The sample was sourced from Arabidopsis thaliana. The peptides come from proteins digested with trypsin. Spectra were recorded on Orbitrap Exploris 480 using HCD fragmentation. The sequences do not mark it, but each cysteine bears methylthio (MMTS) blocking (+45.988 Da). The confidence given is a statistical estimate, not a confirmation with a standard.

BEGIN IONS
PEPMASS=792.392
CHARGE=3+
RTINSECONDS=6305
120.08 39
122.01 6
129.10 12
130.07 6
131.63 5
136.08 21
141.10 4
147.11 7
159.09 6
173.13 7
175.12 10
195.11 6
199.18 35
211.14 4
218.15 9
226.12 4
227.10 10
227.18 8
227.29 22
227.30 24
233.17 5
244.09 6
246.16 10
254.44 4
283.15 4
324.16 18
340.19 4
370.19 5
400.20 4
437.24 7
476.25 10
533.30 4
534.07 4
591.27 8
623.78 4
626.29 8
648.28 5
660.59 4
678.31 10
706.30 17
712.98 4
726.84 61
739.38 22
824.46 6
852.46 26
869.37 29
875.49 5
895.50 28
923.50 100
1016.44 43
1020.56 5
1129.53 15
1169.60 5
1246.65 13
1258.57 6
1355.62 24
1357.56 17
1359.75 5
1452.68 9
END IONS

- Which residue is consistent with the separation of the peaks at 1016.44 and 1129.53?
  The step is 113.09; leucine or isoleucine (L/I) has residue mass 113.08 and matches it.

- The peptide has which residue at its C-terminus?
  Arginine [R].

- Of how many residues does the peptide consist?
  20 residues long.

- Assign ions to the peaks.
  {"923.50": "b8+", "726.84": "y12++", "1016.44": "y8+", "120.08": "Imm-F", "199.18": "int. LL-CO", "869.37": "y7+", "895.50": "a8+", "852.46": "b7+", "1355.62": "y11+", "739.38": "b6+", "136.08": "Imm-Y", "324.16": "int. PPE", "706.30": "y6+", "1129.53": "y9+", "1246.65": "b11+", "476.25": "y4+", "227.10": "int. PE", "678.31": "y11++", "175.12": "y1+", "246.16": "y2+", "1452.68": "y12+", "626.29": "b5+", "591.27": "y5+", "227.18": "int. LL", "437.24": "int. PPEI", "195.11": "int. PP", "244.09": "b2+", "824.46": "a7+", "1258.57": "y10+", "1359.75": "b12+", "370.19": "b6++", "1020.56": "b9+", "400.20": "b3+", "340.19": "int. PEL"}

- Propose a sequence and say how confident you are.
  (+42.01)-SNRPELLAPPEIFYDDTEAR
Reliability: very strong, 99%

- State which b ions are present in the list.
  b2, b3, b5, b6, b7, b8, b9, b11 and b12.

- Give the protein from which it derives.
  18S rRNA (guanine-N(7))-methyltransferase RID2 (RID2, Q9LVD0), residues 2 to 21 (not unique: other genes encoding it, 2).

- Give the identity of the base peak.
  Identity of m/z 923.50: b8+ - the first 8 residues (SNRPELLA), charge 1+.